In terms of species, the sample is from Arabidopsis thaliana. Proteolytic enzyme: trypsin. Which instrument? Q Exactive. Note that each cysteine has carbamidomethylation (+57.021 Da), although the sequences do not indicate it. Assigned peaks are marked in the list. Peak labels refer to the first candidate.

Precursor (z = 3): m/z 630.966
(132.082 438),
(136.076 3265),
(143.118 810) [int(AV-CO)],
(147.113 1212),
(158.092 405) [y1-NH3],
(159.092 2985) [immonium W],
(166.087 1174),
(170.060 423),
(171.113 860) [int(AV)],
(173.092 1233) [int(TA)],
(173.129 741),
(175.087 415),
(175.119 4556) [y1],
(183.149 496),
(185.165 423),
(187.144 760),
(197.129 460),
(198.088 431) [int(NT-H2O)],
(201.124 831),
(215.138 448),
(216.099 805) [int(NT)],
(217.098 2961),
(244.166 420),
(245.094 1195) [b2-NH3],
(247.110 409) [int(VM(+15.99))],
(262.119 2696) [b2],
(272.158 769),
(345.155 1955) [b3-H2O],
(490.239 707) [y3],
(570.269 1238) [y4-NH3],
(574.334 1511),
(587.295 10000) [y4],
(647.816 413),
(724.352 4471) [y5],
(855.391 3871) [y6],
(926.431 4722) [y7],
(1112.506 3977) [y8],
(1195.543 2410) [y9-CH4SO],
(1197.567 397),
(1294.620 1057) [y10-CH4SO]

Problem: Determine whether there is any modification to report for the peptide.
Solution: Yes. Present: oxidation on M7.

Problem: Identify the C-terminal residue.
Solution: R, arginine.

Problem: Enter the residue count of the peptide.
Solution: 15 amino acid residues.

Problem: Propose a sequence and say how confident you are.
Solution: {"FNTAVVM(+15.99)WAMHPWER": "99%"}

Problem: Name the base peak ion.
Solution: m/z 587.295 is identified as y4, representing the last 4 residues (PWER), charge 1+.

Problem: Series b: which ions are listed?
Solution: b2.

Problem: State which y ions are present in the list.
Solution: y1, y3, y4, y5, y6, y7 and y8.

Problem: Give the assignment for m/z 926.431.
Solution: m/z 926.431 is identified as y7, representing the last 7 residues (AMHPWER), charge 1+.